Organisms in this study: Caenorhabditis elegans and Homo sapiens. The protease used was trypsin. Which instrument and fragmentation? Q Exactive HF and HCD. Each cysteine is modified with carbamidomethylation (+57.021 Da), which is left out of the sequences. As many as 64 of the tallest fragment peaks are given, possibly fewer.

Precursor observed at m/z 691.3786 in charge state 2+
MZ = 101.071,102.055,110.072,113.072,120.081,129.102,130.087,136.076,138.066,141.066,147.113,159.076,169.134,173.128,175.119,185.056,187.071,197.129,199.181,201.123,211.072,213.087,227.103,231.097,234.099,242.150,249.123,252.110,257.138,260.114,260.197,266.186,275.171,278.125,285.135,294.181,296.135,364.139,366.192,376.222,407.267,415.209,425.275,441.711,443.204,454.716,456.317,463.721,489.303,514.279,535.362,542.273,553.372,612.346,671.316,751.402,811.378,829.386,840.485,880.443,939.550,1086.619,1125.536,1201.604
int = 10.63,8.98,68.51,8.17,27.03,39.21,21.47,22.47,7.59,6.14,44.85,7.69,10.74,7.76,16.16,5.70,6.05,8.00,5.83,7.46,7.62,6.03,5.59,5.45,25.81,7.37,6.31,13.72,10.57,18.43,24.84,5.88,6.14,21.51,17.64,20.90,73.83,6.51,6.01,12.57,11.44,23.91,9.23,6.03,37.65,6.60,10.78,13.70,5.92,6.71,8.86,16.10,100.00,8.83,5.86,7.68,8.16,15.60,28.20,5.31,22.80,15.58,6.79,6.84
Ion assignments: 147.113 y1 | 260.197 y2 | 456.317 y4 | 553.372 y5 | 840.485 y8 | 939.550 y9 | 1086.619 y10 | 612.346 y11(2+) | 159.076 b2 | 296.135 b3 | 443.204 b4 | 542.273 b5 | 829.386 b8 | 463.721 b9(2+) | 129.102 y1-H2O | 130.087 y1-NH3 | 141.066 b2-H2O | 278.125 b3-H2O | 811.378 b8-H2O | 454.716 b9-H2O(2+) | 415.209 a4 | 514.279 a5 | 169.134 PV-CO internal | 197.129 PV internal | 213.087 TE-H2O internal | 227.103 EP internal | 231.097 TE internal | 257.138 HF-CO internal | 285.135 HF internal | 294.181 PPV internal | 407.267 PPVL internal | 102.055 immonium E | 110.072 immonium H | 120.081 immonium F
Proposed sequence: GTHFVGTEPPVLK [0.99]
Mods: none
Molecular formula: C64H100N16O18
Calculated mass: 1380.7402 Da
Explained intensity: 73%
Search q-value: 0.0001
Source protein: Iron-binding zinc finger CDGSH type domain-containing protein (cisd-3.1, Q9U3A1)
Residues: 31-43
Protein's organism: Caenorhabditis elegans